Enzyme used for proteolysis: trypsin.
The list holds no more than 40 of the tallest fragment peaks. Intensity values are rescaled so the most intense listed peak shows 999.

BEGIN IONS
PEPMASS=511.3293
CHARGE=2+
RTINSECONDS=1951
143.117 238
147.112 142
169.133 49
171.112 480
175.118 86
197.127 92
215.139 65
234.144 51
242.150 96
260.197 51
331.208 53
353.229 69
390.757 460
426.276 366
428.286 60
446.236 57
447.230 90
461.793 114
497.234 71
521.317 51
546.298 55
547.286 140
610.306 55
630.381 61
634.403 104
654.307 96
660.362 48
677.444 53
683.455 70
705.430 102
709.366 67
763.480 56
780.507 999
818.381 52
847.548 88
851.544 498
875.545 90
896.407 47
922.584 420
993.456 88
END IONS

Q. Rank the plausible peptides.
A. {"VAAPVRPALK": "99%"}

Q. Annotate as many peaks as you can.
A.
  147.112 y(1)
  260.197 y(2)
  428.286 y(4)
  683.455 y(6)
  780.507 y(7)
  390.757 y(7)(2+)
  851.544 y(8)
  426.276 y(8)(2+)
  922.584 y(9)
  461.793 y(9)(2+)
  171.112 b(2)
  242.150 b(3)
  875.545 b(9)
  763.480 y(7)-17
  143.117 a(2)
  847.548 a(9)
  169.133 internal-PV-28
  197.127 internal-PV
  353.229 internal-PVR
  521.317 internal-PVRPA
  634.403 internal-PVRPAL